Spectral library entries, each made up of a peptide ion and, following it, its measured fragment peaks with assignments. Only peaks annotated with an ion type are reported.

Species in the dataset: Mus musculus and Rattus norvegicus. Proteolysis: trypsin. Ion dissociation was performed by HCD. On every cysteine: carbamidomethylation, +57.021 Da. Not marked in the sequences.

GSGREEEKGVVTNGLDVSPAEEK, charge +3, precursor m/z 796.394
m/z 129.102: 999 "y(1)-H2O"
m/z 130.086: 361 "y(1)-NH3"
m/z 147.112: 292 "y(1)"
m/z 258.144: 237 "y(2)-H2O"
m/z 276.155: 342 "y(2)"
m/z 456.707: 341 "b(9)-H2O++"
m/z 465.719: 351 "b(9)++"
m/z 506.244: 216 "b(10)-H2O++"
m/z 515.252: 657 "b(10)++"
m/z 564.784: 295 "b(11)++"
m/z 573.287: 836 "y(5)"
m/z 606.302: 287 "b(12)-H2O++"
m/z 615.301: 235 "b(12)++"
m/z 660.309: 815 "y(6)"
m/z 672.323: 259 "b(13)++"
m/z 742.373: 201 "y(7)-NH3"
m/z 745.308: 482 "b(7)"
m/z 759.385: 393 "y(7)"
m/z 790.718: 487 "prec-NH3+++"
m/z 814.896: 425 "b(16)++"
m/z 815.386: 233 "b(16)++ isotope"
m/z 873.397: 421 "b(8)"
m/z 874.411: 980 "y(8)"
m/z 898.938: 225 "b(18)-H2O++"
m/z 907.947: 303 "b(18)++"
m/z 908.435: 243 "b(18)++ isotope"
m/z 987.497: 466 "y(9)"
m/z 1044.521: 600 "y(10)"
m/z 1128.538: 226 "b(11)"
m/z 1158.569: 467 "y(11)"
m/z 1259.600: 654 "y(12)"
m/z 1358.674: 327 "y(13)"
Conf.: 0.99

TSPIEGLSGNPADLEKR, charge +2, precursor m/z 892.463
m/z 175.119: 286 "y(1)"
m/z 183.149: 530 "int. PI-CO"
m/z 189.086: 69 "b(2)"
m/z 211.144: 379 "int. PI"
m/z 258.144: 89 "a(3)"
m/z 268.129: 287 "b(3)-H2O"
m/z 286.140: 119 "b(3)"
m/z 298.176: 73 "int. SPI"
m/z 303.213: 289 "y(2)"
m/z 340.185: 479 "int. PIE"
m/z 371.229: 79 "a(4)"
m/z 397.208: 212 "int. PIEG"
m/z 399.224: 97 "b(4)"
m/z 432.258: 117 "y(3)"
m/z 510.286: 80 "int. PIEGL"
m/z 545.338: 415 "y(4)"
m/z 597.321: 93 "int. PIEGLS"
m/z 654.349: 73 "int. PADLEK"
m/z 660.364: 99 "y(5)"
m/z 680.362: 101 "b(7)-H2O"
m/z 684.345: 92 "y(13)-H2O++"
m/z 693.346: 121 "y(13)++"
m/z 698.368: 80 "b(7)"
m/z 789.904: 151 "y(15)-NH3++"
m/z 798.419: 867 "y(15)++"
m/z 798.923: 981 "y(15)++ isotope"
m/z 828.452: 745 "y(7)"
m/z 841.924: 86 "y(16)++"
m/z 925.463: 66 "y(8)-NH3"
m/z 942.496: 140 "y(8)"
m/z 999.517: 530 "y(9)"
m/z 1086.551: 999 "y(10)"
m/z 1199.636: 169 "y(11)"
m/z 1256.659: 731 "y(12)"
m/z 1385.708: 367 "y(13)"
Conf.: 0.99